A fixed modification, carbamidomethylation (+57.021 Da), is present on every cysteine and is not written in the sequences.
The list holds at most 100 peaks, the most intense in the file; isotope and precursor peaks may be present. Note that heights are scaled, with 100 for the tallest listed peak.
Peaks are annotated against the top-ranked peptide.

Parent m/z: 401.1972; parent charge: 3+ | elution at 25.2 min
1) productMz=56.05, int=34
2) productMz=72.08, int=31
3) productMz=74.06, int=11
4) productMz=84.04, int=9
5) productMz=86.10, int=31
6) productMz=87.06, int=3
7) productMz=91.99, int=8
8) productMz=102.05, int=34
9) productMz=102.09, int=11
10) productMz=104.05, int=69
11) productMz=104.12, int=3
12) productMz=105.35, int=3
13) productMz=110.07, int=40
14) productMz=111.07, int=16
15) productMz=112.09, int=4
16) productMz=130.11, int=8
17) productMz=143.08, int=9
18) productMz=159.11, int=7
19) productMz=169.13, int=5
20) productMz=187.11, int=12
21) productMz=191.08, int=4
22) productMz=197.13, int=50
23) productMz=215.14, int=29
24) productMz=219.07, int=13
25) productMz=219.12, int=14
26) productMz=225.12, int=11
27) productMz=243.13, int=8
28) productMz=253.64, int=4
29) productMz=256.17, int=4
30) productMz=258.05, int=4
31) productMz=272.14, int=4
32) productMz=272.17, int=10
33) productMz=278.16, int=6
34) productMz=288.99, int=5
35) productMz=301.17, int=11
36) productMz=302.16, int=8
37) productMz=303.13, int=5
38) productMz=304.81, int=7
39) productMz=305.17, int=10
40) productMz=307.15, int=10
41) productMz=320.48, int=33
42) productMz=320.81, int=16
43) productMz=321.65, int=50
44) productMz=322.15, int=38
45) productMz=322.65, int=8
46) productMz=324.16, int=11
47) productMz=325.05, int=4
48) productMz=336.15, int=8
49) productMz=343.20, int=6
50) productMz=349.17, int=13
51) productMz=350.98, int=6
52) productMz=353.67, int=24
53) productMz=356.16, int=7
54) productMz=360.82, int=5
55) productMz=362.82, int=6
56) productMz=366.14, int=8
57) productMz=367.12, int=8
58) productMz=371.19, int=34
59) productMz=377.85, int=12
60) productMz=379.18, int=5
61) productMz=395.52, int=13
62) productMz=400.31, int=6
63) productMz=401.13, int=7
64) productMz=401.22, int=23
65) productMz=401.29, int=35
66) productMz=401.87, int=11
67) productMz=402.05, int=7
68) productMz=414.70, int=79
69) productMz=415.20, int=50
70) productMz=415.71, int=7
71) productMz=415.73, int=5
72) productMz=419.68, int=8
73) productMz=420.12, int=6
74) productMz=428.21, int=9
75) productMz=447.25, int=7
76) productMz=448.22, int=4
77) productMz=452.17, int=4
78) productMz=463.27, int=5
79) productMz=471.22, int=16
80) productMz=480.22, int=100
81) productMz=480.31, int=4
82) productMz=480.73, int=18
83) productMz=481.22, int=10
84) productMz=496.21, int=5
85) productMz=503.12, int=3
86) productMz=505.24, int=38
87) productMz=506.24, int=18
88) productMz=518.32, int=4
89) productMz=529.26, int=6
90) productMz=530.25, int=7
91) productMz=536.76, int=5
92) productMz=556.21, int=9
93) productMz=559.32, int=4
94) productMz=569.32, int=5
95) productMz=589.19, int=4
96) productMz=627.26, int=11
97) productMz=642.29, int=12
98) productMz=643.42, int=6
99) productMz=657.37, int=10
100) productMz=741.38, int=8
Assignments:
y4: 448.22
y5 +G: 505.24
y6 +H: 642.29
y6++: 321.65
y7++ +V: 371.19
y8++ +S: 414.70
y9++ +M: 480.22
y9+++: 320.48
y10++ +L: 536.76
b2 +EL: 243.13
b6++: 349.17
y9-H2O++: 471.22
b2-H2O: 225.12
b3-H2O: 356.16
a1: 102.05
a2: 215.14
prec-NH3+++: 395.52
int(SV-CO): 159.11
int(SV): 187.11
Imm-V: 72.08
Imm-T: 74.06
Imm-E-H2O: 84.04
Imm-L/I: 86.10
Imm-M: 104.05
Imm-H: 110.07
Imm-R-NH3: 112.09
y6++ iso1: 322.15
y6++ iso2: 322.65
y8++ iso1: 415.20
y9++ iso1: 480.73
y5 iso1: 506.24
Matches: {"ELMSVHGDTGR": "90%"}
Theoretical neutral mass: 1200.5557 Da; Matched intensity: 57%; Source protein: Heme-binding protein (HFX_1953, I3R5Y9); Organism: Haloferax mediterranei; Precursor neutral mass: 1200.570 Da

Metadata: Sample source (organism): Haloferax mediterranei ATCC 33500. Sample conditions: strain: R-4 (ATCC 33500); material: membrane fraction (detergent micelles); genotype: wild type; treatment: anaerobic with 50 mM nitrate (denitrifying); time: 6 days anaerobic incubation; medium: 20% salt water with 0.5% yeast extract; extract: Triton X-100 solubilised membrane proteins; method: reversed-phase peptide LC, positive ESI QTOF, Auto MS/MS. Digestion: trypsin. Ions fragmented via CID.